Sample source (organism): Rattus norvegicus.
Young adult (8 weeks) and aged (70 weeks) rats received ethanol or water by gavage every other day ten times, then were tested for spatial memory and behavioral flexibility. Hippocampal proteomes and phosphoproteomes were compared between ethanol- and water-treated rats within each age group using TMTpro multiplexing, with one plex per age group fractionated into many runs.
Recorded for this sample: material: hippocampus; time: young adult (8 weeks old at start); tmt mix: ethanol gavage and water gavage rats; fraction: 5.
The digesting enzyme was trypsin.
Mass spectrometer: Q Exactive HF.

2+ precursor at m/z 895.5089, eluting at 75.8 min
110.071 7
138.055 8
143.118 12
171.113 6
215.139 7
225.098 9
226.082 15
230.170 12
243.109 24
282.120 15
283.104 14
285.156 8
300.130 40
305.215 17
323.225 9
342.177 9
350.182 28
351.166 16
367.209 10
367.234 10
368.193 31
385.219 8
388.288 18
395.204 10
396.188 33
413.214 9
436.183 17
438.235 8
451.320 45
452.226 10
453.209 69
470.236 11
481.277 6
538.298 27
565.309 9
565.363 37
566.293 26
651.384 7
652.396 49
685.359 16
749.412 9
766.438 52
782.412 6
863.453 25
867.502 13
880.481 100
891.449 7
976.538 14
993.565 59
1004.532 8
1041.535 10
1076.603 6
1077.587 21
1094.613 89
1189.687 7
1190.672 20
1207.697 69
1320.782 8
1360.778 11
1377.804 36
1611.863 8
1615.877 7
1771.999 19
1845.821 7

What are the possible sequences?
- QNGIGILTLNNSNK[TMTpro]: 99%

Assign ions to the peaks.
{"y5": 880.481, "y7": 1094.613, "y8": 1207.697, "b5-NH3": 453.209, "y6": 993.565, "y4": 766.438, "y3": 652.396, "y1": 451.320, "b3": 300.130, "y2": 565.363, "y10": 1377.804, "b4-NH3": 396.188, "b6-NH3": 566.293, "y5-NH3": 863.453, "b2": 243.109, "y7-NH3": 1077.587, "y8-NH3": 1190.672, "whole tag": 305.215, "b2-NH3": 226.082, "b3-H2O": 282.120, "b3-NH3": 283.104, "y6-NH3": 976.538, "internal GI-CO": 143.118, "y10-NH3": 1360.778, "b5": 470.236, "b5-H2O": 452.226, "b4-H2O": 395.204, "internal LNN": 342.177, "b4": 413.214, "y4-NH3": 749.412, "b6-H2O": 565.309, "b2-H2O": 225.098, "y9": 1320.782, "internal NGI": 285.156, "a4": 385.219, "y8-H2O": 1189.687, "internal LT": 215.139, "internal GI": 171.113, "y7-H2O": 1076.603}

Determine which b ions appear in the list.
b2, b3, b4 and b5.

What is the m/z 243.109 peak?
The peak at m/z 243.109 belongs to b2, i.e. the first 2 residues (QN), charge 1+.